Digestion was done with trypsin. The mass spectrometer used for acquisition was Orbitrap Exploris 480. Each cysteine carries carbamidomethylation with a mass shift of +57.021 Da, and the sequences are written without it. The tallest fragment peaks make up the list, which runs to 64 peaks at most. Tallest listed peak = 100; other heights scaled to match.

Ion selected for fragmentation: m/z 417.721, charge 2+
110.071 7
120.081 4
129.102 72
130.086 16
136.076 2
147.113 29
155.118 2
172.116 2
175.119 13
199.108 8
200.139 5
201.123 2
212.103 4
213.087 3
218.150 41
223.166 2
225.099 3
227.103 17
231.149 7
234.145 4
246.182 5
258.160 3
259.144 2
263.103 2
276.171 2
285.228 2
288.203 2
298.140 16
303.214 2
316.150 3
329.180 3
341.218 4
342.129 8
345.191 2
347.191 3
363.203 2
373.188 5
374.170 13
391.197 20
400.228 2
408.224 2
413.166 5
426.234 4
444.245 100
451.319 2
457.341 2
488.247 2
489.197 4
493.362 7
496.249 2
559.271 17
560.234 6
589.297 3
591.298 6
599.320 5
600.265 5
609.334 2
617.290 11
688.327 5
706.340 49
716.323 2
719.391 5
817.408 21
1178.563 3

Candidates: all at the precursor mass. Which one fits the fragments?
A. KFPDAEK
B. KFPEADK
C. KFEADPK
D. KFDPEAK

Pick D, KFDPEAK. Count of matched b and y ions: 7 for A, 5 for B, 5 for C and 11 for D.

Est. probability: 0.99
Assigned peaks:
120.081 → imm(F)
129.102 → y1-H2O
130.086 → y1-NH3
147.113 → y1
199.108 → int PE-CO
200.139 → y2-H2O
201.123 → y2-NH3
213.087 → int DP
218.150 → y2
227.103 → int PE
258.160 → b2-H2O
259.144 → b2-NH3
263.103 → int FD
276.171 → b2
298.140 → int PEA
329.180 → y3-H2O
342.129 → int DPE
347.191 → y3
363.203 → a3
373.188 → b3-H2O
374.170 → b3-NH3
391.197 → b3
413.166 → int DPEA
426.234 → y4-H2O
444.245 → y4
488.247 → b4
489.197 → int FDPE
559.271 → y5
589.297 → a5
600.265 → b5-NH3
617.290 → b5
688.327 → b6
706.340 → y6